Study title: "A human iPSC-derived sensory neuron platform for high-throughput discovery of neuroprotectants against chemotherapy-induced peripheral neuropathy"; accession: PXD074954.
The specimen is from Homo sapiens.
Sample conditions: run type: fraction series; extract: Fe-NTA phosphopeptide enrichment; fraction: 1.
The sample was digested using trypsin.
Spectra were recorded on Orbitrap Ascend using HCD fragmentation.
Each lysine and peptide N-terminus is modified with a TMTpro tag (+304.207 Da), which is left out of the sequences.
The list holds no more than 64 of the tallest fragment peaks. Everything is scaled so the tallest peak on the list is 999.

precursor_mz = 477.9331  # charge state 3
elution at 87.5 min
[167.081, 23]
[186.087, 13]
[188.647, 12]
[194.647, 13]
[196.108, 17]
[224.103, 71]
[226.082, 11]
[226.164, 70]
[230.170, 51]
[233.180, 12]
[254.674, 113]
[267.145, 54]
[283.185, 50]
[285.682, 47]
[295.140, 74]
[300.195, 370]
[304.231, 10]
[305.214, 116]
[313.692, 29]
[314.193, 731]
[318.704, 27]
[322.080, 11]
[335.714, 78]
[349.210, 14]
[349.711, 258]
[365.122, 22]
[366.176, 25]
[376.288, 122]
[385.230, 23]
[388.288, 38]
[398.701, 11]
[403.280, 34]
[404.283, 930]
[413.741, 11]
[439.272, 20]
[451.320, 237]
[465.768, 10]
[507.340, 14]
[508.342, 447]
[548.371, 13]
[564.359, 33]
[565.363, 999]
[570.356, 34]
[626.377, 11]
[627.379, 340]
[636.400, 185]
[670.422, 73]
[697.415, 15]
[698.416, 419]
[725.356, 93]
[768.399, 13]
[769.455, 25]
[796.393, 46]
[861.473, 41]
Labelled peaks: y3+ = 565.363, b1+ = 404.283, y2+ = 508.342, b5-H3PO4+ = 698.416, b4-H3PO4+ = 627.379, y1+ = 451.320, y4+ = 636.400, a1+ = 376.288, intact tag = 305.214, y2++ = 254.674, b4+ = 725.356, y1++ = 226.164, y3++ = 283.185, b5+ = 796.393, b3-H3PO4+ = 570.356, y4++ = 318.704, b6-H3PO4+ = 769.455, a5+ = 768.399, internal AGG = 186.087, internal PS[Phospho]G = 322.080, y8-H3PO4++ = 465.768
Best hit: VPS[Phospho]GAAGGK
ID confidence: 0.99
Molecular formula: C47[13C]14H105N12[15N]4O20P; Calculated monoisotopic mass: 1430.7780 Da; Mass error: -0.4 ppm; Intensity explained: 66%; Cleavages seen: 6 of 8; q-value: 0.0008; Protein match: Protein scribble homolog (SCRIB, Q14160); Protein positions: 1283-1291; Species: Homo sapiens; Residues whose order the peaks leave open: P2-G4